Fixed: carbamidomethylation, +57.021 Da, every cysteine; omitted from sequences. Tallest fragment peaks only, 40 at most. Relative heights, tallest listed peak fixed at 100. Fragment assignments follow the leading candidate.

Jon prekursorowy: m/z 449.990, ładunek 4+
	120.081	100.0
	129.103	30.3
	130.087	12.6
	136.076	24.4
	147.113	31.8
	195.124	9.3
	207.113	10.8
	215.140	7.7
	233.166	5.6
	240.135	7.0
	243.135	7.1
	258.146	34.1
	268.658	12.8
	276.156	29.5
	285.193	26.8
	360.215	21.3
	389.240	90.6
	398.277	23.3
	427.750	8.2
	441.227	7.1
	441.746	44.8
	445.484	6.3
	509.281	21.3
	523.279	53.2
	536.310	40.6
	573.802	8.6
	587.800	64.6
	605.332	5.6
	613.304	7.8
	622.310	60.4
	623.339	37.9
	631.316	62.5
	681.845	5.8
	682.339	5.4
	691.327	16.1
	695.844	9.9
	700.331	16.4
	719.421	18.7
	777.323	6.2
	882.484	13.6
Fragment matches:
120.081 → Imm-F
389.240 → y3
587.800 → b10(2+)
631.316 → b11(2+)
622.310 → b11-18(2+)
523.279 → b9(2+)
441.746 → b8(2+)
536.310 → y4
623.339 → y5
258.146 → y2-18
147.113 → y1
129.103 → y1-18
276.156 → y2
285.193 → b3
136.076 → Imm-Y
398.277 → b4
360.215 → b7(2+)
719.421 → b7
700.331 → y11(2+)
691.327 → y11-18(2+)
882.484 → b8
268.658 → y4(2+)
130.087 → y1-17
695.844 → b12-18(2+)
195.124 → y3(2+)
215.140 → LE-28 internal
243.135 → LE internal
445.484 → p-18(4+)
777.323 → PSHYYE internal
605.332 → y5-18
Best match: KGVLPSHYYESFLEK (confidence 90%)
Modifications: none
Formula: C85H125N19O24
Calculated mass: 1795.9145 Da
Intensity explained: 91%
Bond coverage: 10 of 14
Neutral mass: 1795.931 Da
Residues the ladder does not order: K1-V3, P5-H7

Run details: Species: Homo sapiens. Fragmentation method: HCD.